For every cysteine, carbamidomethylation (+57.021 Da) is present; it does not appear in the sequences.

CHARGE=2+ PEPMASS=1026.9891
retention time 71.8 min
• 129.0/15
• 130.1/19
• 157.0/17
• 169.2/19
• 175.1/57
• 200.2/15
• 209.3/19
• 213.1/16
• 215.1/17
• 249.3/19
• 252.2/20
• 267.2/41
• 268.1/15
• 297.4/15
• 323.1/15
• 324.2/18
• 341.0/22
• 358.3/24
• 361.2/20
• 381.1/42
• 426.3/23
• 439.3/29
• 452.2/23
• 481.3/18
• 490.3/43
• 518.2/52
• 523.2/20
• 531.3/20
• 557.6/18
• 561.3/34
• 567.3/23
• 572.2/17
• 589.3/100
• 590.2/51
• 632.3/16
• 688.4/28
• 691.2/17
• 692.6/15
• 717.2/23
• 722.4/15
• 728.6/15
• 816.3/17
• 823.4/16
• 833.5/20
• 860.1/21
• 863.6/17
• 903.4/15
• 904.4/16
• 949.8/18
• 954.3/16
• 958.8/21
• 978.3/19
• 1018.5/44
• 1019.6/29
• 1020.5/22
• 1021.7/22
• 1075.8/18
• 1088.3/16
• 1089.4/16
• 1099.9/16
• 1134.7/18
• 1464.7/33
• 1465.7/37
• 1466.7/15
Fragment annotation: 157.0 = y1-H2O; 175.1 = y1; 267.2 = b2; 324.2 = b3; 361.2 = y3; 381.1 = b4; 490.3 = a5; 518.2 = b5; 531.3 = y5; 561.3 = a6; 567.3 = y10^2; 589.3 = b6; 590.2 = b6 13C; 632.3 = y6; 833.5 = b8; 1020.5 = y9; 1464.7 = y13; 1465.7 = y13 13C
Possible identities:
1. HEGGHAPFSLAWMTAVGER (99%)
PTMs: none
Theoretical neutral mass: 2051.9636 Da
Precursor error: +0.0 ppm
Explained intensity: 42%
Backbone bonds with an ion: 12 of 18
Neutral mass: 2051.964 Da
Order not shown by the fragments: H1-E2, P7-F8, A11-M13, A15-V16, G17-E18

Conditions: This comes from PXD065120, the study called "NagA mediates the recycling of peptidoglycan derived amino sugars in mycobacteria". In terms of species, the sample is from Mycolicibacterium smegmatis. Sample details: material: whole cells; medium: Middlebrook 7H9; time: mid-exponential phase (OD600 0.8); genotype: wild type. Proteolysis: trypsin. Instrument = Orbitrap Fusion. Fragment masses are of low resolution, good to about 0.5 m/z.